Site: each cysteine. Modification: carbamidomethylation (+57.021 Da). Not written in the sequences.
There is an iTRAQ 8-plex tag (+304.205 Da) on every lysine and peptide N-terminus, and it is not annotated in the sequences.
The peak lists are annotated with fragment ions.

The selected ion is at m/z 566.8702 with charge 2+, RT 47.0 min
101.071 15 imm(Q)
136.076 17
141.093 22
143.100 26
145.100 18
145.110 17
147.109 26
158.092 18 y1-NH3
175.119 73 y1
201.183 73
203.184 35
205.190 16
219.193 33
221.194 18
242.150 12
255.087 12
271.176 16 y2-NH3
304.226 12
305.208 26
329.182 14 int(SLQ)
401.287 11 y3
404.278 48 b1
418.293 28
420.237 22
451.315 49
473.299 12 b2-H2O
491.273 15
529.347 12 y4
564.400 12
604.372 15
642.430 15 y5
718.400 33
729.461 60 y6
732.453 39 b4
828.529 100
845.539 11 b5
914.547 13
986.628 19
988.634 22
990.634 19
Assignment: VSLQLLR
Assignment confidence: 0.99
PTMs: only the fixed ones; Chemical formula: C44[13C]7H93N14[15N]O13; Precursor error: -2.1 ppm; Matched intensity: 33%; Bonds covered: 6 of 6; Source protein: Laminin subunit alpha-5 (LAMA5, O15230); Position in protein: 3181-3187; Protein's organism: Homo sapiens; Neutral mass: 1131.726 Da

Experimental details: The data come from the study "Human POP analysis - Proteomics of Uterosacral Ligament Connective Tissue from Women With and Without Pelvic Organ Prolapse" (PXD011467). Derived from Homo sapiens. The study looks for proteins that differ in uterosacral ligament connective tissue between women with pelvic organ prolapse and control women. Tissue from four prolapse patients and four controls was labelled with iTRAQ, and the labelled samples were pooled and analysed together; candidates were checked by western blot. Recorded for this sample: material: uterosacral ligament connective tissue. The digest was prepared with trypsin. Instrument used: Q Exactive.